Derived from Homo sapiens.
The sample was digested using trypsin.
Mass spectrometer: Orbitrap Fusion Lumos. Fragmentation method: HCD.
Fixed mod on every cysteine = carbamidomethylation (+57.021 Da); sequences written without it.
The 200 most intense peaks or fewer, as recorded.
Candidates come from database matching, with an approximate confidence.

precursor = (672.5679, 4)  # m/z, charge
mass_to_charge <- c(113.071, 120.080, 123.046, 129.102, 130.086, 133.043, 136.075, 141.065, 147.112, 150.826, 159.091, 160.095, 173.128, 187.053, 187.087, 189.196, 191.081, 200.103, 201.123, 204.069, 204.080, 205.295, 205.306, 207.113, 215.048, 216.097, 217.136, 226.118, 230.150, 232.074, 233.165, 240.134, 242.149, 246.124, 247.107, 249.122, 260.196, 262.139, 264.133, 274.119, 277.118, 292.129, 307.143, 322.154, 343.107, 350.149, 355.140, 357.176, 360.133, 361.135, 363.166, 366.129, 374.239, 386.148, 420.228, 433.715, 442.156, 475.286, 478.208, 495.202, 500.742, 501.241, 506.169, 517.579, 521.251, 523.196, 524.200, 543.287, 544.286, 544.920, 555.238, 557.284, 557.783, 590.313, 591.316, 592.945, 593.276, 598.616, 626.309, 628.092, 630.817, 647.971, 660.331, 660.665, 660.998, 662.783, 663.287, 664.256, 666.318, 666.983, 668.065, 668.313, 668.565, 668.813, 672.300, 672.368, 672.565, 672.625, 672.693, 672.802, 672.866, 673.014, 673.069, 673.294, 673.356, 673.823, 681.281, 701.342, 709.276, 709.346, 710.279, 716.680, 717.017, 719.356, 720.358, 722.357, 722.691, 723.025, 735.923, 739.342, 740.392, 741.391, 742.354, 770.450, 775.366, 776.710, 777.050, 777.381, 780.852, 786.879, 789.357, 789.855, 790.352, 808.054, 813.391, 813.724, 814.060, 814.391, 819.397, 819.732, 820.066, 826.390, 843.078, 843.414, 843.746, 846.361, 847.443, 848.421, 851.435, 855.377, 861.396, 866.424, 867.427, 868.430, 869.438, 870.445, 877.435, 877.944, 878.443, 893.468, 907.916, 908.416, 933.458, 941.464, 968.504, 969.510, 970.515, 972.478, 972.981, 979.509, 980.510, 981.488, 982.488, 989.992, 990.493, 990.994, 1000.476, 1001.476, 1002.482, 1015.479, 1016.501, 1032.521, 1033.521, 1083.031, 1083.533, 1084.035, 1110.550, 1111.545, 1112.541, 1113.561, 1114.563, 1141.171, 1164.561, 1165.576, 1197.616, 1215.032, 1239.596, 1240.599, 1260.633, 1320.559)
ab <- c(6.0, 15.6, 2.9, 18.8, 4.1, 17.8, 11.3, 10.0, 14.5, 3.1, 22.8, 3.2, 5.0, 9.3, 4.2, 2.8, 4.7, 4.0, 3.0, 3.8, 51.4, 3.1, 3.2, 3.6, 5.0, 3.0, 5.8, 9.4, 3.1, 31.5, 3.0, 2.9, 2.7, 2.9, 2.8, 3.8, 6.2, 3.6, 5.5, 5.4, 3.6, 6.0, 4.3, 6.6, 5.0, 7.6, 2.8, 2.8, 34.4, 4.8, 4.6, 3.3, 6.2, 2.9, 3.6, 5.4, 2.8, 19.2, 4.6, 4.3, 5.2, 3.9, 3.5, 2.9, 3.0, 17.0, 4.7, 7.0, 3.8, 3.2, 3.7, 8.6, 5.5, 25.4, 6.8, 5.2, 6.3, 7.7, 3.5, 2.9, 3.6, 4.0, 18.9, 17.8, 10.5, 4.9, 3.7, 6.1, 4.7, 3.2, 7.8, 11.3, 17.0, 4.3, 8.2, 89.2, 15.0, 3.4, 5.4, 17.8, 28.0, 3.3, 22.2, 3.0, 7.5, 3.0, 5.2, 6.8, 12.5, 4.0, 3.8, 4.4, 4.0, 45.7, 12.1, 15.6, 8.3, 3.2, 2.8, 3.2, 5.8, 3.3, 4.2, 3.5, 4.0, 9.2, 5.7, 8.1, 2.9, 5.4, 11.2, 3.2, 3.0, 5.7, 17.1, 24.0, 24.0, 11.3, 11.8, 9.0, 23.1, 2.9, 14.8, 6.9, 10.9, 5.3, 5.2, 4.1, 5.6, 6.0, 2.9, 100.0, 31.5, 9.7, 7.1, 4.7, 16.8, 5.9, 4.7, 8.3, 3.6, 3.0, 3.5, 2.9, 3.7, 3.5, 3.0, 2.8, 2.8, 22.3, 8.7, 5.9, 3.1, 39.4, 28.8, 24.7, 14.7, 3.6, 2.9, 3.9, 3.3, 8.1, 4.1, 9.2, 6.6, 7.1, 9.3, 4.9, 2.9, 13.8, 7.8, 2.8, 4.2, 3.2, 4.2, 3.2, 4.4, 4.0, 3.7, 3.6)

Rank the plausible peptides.
CAQYWPQKEEKEMIFEDTNLK (confidence 0.99)

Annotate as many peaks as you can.
- y7, 866.424
- a2, 204.080
- y6, 719.356
- y16^2+, 989.992
- b3, 360.133
- b2, 232.074
- y7 M+1, 867.427
- y16^2+ M+1, 990.493
- y5, 590.313
- y16^2+ M+2, 990.994
- y19^3+ M+2, 820.066
- imm(W), 159.091
- y8, 979.509
- y4, 475.286
- y16^3+, 660.331
- y1-18, 129.102
- a1, 133.043
- y16^3+ M+1, 660.665
- y13^2+, 813.391
- b4, 523.196
- prec-17^4+ M+1, 668.565
- y14^2+, 877.435
- imm(F), 120.080
- y17^3+, 722.357
- prec^4+, 672.565
- y20^3+, 843.078
- y1, 147.112
- b5, 709.276
- y6 M+1, 720.358
- y19^3+, 819.397
- prec-17^4+, 668.313
- imm(Y), 136.075
- b12^2+, 789.357
- y20^3+ M+2, 843.746
- y16^3+ M+2, 660.998
- y7 M+2, 868.430
- internal-PQ, 226.118
- y9, 1110.550
- y18^3+, 776.710
- y17^2+, 1083.031
- y19^3+ M+1, 819.732
- y8 M+1, 980.510
- y17^3+ M+1, 722.691
- y18^3+ M+2, 777.381
- prec-18^4+, 668.065
- internal-YW, 350.149
- y17^2+ M+2, 1084.035
- y7 M+3, 869.438
- y20^3+ M+1, 843.414
- y6-18, 701.342
- y5 M+1, 591.316
- internal-YW-28, 322.154
- y17^2+ M+1, 1083.533
- y3, 374.239
- y2, 260.196
- internal-QY, 292.129
- y14^2+ M+1, 877.944
- internal-PQKEEK, 740.392
- y18^3+ M+1, 777.050
- internal-QY-28, 264.133
- y7^2+, 433.715
- b13-17^2+, 846.361
- a5, 681.281
- b3-17, 343.107
- y9 M+1, 1111.545
- b3 M+1, 361.135
- b4 M+1, 524.200
- y14^2+ M+2, 878.443
- internal-AQY, 363.166
- internal-QYW, 478.208
- y10, 1239.596
- a4, 495.202
- prec-17^4+ M+2, 668.813
- y18^2+, 1164.561
- y7-18, 848.421
- y1-17, 130.086
- y10 M+1, 1240.599
- internal-AQ, 200.103
- b5 M+1, 710.279
- internal-FE-28, 249.122
- internal-FE, 277.118
- b10, 1320.559
- b4-17, 506.169
- internal-PQKEEK M+1, 741.391
- y17^3+ M+2, 723.025
- imm(W) M+1, 160.095
- b12^2+ M+1, 789.855
- b12^2+ M+2, 790.352
- internal-TN, 216.097
- y15^2+, 941.464
- y9 M+2, 1112.541

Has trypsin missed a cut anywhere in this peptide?
Yes; the enzyme missed 2, after K8 and K11.